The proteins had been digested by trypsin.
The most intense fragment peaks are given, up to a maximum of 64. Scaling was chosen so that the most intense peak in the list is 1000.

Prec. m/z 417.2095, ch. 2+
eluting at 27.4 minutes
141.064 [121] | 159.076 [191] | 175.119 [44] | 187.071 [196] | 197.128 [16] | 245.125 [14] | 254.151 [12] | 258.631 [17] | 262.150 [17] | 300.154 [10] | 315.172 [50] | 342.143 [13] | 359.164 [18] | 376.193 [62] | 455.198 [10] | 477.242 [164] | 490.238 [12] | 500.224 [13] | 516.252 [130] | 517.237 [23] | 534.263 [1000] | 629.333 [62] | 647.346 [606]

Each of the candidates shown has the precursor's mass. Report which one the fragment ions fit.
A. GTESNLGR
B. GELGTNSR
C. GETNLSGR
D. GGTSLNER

B

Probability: 99%
Peak labels: 159.076 = a2 | 175.119 = y1 | 187.071 = b2 | 245.125 = y2-17 | 258.631 = y5-18^2 | 262.150 = y2 | 300.154 = b3 | 315.172 = y6-18^2 | 359.164 = y3-17 | 376.193 = y3 | 477.242 = y4 | 516.252 = y5-18 | 517.237 = y5-17 | 534.263 = y5 | 629.333 = y6-18 | 647.346 = y6